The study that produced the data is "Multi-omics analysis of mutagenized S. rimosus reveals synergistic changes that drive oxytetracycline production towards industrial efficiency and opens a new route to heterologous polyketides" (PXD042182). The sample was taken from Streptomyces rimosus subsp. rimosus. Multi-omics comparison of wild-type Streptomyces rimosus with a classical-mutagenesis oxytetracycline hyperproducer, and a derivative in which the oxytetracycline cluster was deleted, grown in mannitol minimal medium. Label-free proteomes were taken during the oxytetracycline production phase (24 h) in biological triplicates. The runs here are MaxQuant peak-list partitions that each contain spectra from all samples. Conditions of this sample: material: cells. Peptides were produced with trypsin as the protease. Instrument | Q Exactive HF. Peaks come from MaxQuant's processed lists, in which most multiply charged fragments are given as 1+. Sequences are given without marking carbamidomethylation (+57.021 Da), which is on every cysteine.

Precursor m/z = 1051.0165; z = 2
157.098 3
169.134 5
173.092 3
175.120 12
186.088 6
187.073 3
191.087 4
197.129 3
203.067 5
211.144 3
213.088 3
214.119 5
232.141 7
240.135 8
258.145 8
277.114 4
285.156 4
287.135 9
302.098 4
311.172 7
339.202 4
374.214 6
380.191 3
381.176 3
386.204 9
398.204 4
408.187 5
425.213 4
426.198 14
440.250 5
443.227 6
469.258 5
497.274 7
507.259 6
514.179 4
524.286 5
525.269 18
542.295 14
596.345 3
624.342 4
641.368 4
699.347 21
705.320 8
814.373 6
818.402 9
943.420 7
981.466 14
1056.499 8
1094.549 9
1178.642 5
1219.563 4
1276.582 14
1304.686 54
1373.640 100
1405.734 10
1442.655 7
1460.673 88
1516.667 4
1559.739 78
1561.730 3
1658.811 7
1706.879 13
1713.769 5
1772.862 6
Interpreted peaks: y1 +R (175.120); y3 +FF (469.258); y5 +TE (699.347); y6 +D (814.373); y7 +E (943.420); y8 +I (1056.499); y9 +Y (1219.563); y10 +G (1276.582); y11 +P (1373.640); y12 +S (1460.673); y13 +V (1559.739); y14 +V (1658.811); y15 +N (1772.862); b2 +GV (157.098); b3 +T (258.145); b5 +AN (443.227); b6 +V (542.295); b7 +V (641.368); y12-H2O (1442.655); b3-H2O (240.135); b4-H2O (311.172); b5-H2O (425.213); b5-NH3 (426.198); b6-H2O (524.286); b6-NH3 (525.269); b7-NH3 (624.342); internal TA (173.092); internal AN (186.088); internal NV (214.119); internal ANV (285.156); internal TAN (287.135); internal VTAN (386.204)
Ranking:
  GVTANVVSPGYIEDTEFFR (confidence 99%)
Molecular formula: C95H141N23O31; Calculated monoisotopic mass: 2100.0164 Da; Precursor error: +1.0 ppm; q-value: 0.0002; Organism: Streptomyces rimosus; Residues whose order the peaks leave open: G1-V2, T15-E16